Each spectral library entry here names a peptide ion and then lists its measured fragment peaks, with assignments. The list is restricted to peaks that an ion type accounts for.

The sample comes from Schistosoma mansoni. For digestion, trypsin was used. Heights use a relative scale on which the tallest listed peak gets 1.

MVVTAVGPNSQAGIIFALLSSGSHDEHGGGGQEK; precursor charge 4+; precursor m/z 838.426
231.112/0.886 [b2]
233.165/0.152 [int(IF-CO)]
254.150/0.430 [int(VGP)]
261.159/0.115 [int(IF)]
269.124/0.209 [int(GPN)]
272.160/0.279 [int(VTA)]
284.197/0.306 [int(GII)]
299.135/0.136 [int(PNS)]
330.185/0.201 [b3]
332.197/0.360 [int(IFA)]
356.158/0.149 [int(GPNS)]
371.229/0.154 [int(VVTA)]
413.221/0.303 [b4-H2O]
431.232/0.130 [b4]
445.281/0.193 [int(IIFA)]
474.272/0.116 [a5]
484.259/0.512 [b5-H2O]
502.269/0.535 [b5]
573.341/0.107 [a6]
575.277/0.134 [y6]
583.326/0.122 [b6-H2O]
601.337/0.143 [b6]
632.299/0.560 [y7]
769.357/0.300 [y8]
883.409/0.192 [y18++]
898.397/0.231 [y9]
1013.426/0.278 [y10]
1150.480/0.220 [y11]
1237.512/0.113 [y12]
1241.610/0.138 [y25++]
1294.545/0.311 [y13]
1381.571/0.585 [y14]
1450.588/0.104 [y15-H2O]
1468.606/1.000 [y15]
1581.687/0.791 [y16]
1694.763/0.588 [y17]
1912.878/0.781 [y19]
2196.064/0.855 [y22]
2267.108/0.852 [y23]
Confidence in the match: very likely

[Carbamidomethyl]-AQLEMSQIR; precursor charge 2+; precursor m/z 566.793
84.045/0.071 [imm(E-H2O)]
86.097/0.141 [imm(L/I)]
101.071/0.614 [a1]
102.056/0.028 [imm(E)]
112.087/0.011 [imm(R-NH3)]
129.066/0.011 [b1]
175.119/0.100 [y1]
214.155/0.034 [int(QL-CO)]
216.098/0.024 [int(SQ)]
229.130/0.047 [a2]
240.098/0.010 [b2-NH3]
242.150/0.029 [int(QL)]
243.134/0.013 [int(LE)]
257.124/0.239 [b2]
288.203/0.029 [y2]
347.140/0.011 [int(MSQ)]
370.209/0.033 [b3]
399.237/0.013 [y3-NH3]
416.262/0.017 [y3]
486.269/0.015 [y4-NH3]
499.250/0.013 [b4]
503.295/0.144 [y4]
634.335/0.328 [y5]
745.366/0.052 [y6-H2O]
763.377/0.565 [y6]
858.451/0.017 [y7-H2O]
876.461/1.000 [y7]
987.497/0.194 [y8-NH3]
Confidence in the match: very likely